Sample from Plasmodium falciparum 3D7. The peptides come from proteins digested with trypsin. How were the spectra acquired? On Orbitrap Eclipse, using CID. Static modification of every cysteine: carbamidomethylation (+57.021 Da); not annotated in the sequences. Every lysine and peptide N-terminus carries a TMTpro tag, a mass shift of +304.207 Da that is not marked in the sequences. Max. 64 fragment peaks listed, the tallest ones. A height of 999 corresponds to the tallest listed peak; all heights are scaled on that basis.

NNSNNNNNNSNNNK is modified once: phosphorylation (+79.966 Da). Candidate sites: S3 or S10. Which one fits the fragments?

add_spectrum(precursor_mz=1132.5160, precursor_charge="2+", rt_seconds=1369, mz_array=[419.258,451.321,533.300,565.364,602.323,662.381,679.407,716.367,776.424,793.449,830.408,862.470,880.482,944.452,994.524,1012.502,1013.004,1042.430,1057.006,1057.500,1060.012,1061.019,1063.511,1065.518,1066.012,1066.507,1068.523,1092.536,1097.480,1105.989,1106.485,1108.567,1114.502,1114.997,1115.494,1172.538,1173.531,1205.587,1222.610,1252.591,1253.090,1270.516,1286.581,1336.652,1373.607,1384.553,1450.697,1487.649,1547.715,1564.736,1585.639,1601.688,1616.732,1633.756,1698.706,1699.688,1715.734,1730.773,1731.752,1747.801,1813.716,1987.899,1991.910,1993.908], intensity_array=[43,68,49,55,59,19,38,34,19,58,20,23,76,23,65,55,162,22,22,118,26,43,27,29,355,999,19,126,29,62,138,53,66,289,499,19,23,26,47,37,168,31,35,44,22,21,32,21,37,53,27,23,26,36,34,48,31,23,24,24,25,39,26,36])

ion(s): y5 at 880.482, y6 at 994.524 and y7 at 1108.567 | fits: S3 | does not fit: S10. The modification lies on S3, hence NNS(+79.97)NNNNNNSNNNK.

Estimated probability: 99%
Peak assignments: 419.26 b1, 451.32 y1, 533.30 b2, 565.36 y2, 602.32 b3-H3PO4, 662.38 y3-NH3, 679.41 y3, 716.37 b4-H3PO4, 776.42 y4-NH3, 793.45 y4, 830.41 b5-H3PO4, 862.47 y5-H2O, 880.48 y5, 944.45 b6-H3PO4, 994.52 y6, 1042.43 b6, 1108.57 y7, 1172.54 b8-H3PO4, 1173.53 b8-H3PO4 M+1, 1205.59 y8-NH3, 1222.61 y8, 1270.52 b8, 1286.58 b9-H3PO4, 1336.65 y9, 1373.61 b10-H3PO4, 1384.55 b9, 1450.70 y10, 1487.65 b11-H3PO4, 1547.72 y11-NH3, 1564.74 y11, 1585.64 b11, 1601.69 b12-H3PO4, 1633.76 y12-H3PO4, 1699.69 b12, 1715.73 b13-H3PO4, 1731.75 y12, 1747.80 y13-H3PO4, 1813.72 b13